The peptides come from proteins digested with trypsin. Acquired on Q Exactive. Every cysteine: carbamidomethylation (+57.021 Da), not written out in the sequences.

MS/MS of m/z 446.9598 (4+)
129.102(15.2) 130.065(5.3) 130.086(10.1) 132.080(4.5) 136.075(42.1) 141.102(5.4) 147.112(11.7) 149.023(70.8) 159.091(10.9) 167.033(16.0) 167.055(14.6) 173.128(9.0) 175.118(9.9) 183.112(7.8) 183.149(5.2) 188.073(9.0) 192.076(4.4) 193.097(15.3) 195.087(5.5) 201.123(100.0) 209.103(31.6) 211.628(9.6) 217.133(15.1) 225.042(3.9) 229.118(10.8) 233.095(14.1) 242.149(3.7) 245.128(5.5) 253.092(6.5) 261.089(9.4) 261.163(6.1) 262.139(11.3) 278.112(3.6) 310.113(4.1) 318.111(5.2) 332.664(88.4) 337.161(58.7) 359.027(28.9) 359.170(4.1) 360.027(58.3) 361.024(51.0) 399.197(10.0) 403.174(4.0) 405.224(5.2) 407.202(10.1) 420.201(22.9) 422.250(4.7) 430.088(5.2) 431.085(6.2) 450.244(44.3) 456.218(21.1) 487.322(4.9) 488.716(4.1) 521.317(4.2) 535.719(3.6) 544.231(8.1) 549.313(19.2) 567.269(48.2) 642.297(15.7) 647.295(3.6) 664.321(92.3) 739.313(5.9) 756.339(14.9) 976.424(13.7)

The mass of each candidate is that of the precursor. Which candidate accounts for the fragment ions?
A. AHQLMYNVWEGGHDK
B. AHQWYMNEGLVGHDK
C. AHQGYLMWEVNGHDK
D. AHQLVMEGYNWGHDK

D, namely AHQLVMEGYNWGHDK.

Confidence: 99%
Identified fragments:
  147.112 y1
  262.139 y2
  399.197 y3
  456.218 y4
  642.297 y5
  756.339 y6
  976.424 y8
  488.716 y8++
  209.103 b2
  337.161 b3
  450.244 b4
  549.313 b5
  129.102 y1-H2O
  130.086 y1-NH3
  739.313 y6-NH3
  544.231 y9-H2O++
  422.250 a4
  521.317 a5
  310.113 internal GHD
  318.111 internal MEG
  136.075 immonium Y
  159.091 immonium W